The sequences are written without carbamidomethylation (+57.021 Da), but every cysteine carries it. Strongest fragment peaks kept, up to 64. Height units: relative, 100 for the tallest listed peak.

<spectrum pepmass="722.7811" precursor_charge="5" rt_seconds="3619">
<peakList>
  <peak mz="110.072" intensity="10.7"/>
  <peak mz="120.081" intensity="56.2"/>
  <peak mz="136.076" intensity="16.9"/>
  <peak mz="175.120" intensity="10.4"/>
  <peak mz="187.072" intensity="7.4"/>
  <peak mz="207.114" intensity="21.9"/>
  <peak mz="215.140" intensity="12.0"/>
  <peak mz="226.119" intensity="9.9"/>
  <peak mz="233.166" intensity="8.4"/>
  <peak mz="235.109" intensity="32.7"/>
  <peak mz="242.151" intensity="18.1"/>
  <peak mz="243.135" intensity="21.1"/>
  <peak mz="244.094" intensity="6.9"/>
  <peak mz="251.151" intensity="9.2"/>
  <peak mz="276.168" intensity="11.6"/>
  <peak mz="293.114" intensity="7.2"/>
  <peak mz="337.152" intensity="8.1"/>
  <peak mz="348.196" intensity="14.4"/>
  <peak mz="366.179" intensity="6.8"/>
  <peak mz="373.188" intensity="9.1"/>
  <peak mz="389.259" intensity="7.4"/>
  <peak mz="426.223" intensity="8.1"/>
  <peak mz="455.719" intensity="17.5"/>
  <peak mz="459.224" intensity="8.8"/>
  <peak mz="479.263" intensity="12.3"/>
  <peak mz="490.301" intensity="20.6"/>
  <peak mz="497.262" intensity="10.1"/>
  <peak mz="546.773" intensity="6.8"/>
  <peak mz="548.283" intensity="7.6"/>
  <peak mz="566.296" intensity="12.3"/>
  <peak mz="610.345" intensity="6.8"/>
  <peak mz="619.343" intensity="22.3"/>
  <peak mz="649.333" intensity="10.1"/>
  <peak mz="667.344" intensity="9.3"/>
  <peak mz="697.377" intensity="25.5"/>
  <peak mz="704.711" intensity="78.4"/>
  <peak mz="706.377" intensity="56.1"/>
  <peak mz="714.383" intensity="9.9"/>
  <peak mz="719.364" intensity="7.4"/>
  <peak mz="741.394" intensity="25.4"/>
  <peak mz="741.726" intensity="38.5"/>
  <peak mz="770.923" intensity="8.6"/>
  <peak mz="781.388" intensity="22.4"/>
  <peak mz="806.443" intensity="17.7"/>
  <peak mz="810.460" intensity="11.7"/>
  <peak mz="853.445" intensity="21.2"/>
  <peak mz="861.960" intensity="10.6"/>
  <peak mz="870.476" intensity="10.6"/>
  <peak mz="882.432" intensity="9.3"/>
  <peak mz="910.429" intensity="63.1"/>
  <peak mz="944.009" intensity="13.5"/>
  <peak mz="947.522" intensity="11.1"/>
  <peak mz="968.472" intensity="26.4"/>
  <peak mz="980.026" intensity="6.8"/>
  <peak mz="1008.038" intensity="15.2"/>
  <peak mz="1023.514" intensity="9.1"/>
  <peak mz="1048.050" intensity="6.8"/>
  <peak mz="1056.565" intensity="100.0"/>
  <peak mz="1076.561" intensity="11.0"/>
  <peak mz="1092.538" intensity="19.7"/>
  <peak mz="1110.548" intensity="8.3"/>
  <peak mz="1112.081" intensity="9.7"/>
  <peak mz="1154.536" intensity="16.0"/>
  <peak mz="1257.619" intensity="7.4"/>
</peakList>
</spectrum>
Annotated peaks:
* 175.12 = y1 +R
* 426.22 = y3 +HN
* 497.26 = y4 +A
* 610.35 = y5 +L
* 697.38 = y6 +S
* 810.46 = y7 +L
* 947.52 = y8 +H
* 1076.56 = y9 +E
* 714.38 = y12(2+) +THL
* 770.92 = y13(2+) +L
* 806.44 = y14(2+) +A
* 870.48 = y15(2+) +Q
* 944.01 = y16(2+) +F
* 1008.04 = y18(2+) +GA
* 1056.57 = y19(2+) +P
* 704.71 = y19(3+)
* 251.15 = b2 +HL
* 366.18 = b3 +D
* 479.26 = b4 +L
* 566.30 = b5 +S
* 667.34 = b6 +T
* 781.39 = b7 +N
* 910.43 = b8 +E
* 455.72 = b8(2+)
* 1023.51 = b9 +I
* 1110.55 = b10 +S
* 1257.62 = b11 +F
* 861.96 = y15-NH3(2+)
* 1048.05 = y19-NH3(2+)
* 1112.08 = y20-NH3(2+)
* 548.28 = b5-H2O
* 649.33 = b6-H2O
* 1092.54 = b10-H2O
* 546.77 = b10-H2O(2+)
* 882.43 = a8
* 207.11 = internal SF-CO
* 215.14 = internal LT
* 226.12 = internal QP
* 235.11 = internal SF
* 242.15 = internal LQ
* 243.14 = internal EI
* 244.09 = internal NE
* 348.20 = internal ISF
* 373.19 = internal PGAF
* 110.07 = H immonium
* 120.08 = F immonium
Candidate: HLDLSTNEISFLQPGAFQALTHLEHLSLAHNR, 0.99
Modifications: none | Matched intensity: 72% | Backbone bonds with an ion: 25 of 31 | Neutral mass: 3608.869 Da | Order not fixed by the main ion series: H1-L2, L12-Q13, G15-A16, T21-L23, H30-N31

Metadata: The sample was prepared from Homo sapiens. Peptides were produced with trypsin as the protease. These are HCD spectra.